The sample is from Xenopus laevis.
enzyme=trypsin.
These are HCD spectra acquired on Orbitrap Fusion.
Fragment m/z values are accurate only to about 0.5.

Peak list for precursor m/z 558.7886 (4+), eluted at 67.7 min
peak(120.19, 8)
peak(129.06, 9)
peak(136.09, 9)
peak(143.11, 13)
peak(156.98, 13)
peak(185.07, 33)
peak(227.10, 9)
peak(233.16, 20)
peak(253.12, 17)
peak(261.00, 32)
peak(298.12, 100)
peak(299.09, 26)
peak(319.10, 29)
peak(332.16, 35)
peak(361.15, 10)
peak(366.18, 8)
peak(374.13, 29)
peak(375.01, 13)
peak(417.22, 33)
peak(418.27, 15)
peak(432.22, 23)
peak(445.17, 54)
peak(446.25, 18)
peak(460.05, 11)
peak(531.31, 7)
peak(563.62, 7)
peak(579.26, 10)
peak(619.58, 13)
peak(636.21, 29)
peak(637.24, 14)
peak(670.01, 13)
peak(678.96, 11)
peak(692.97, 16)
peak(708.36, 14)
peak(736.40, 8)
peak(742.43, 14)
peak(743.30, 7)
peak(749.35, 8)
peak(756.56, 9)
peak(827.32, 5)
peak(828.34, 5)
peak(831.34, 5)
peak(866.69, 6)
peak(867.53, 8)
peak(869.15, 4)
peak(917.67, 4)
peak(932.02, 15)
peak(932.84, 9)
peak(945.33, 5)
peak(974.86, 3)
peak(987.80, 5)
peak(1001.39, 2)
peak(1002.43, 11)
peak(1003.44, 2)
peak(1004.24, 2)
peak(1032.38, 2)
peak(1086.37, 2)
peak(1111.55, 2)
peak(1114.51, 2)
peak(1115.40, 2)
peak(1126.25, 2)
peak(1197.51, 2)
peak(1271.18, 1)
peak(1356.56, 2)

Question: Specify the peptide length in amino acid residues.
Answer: The peptide is 20 residues long.

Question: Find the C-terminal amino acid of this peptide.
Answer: Arginine, i.e. R.

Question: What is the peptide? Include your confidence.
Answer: AAVQMAEQHRDFVIGFISGR, high

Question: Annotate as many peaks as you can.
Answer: 120.19 imm F, 143.11 b2, 156.98 y1-H2O, 319.10 y3, 417.22 y11-H2O+++ or y11-NH3+++, 432.22 y4, 579.26 y5, 619.58 b11++, 636.21 y6, 637.24 y6 isotope, 692.97 b12++, 742.43 b13++, 749.35 y7, 827.32 b15++, 866.69 y15++, 932.02 y16++, 1001.39 b18++

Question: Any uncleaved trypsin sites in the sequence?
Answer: The chain stayed uncut after R10, which makes 1.

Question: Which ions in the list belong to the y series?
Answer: y3, y4, y5, y6, y7, y15 and y16.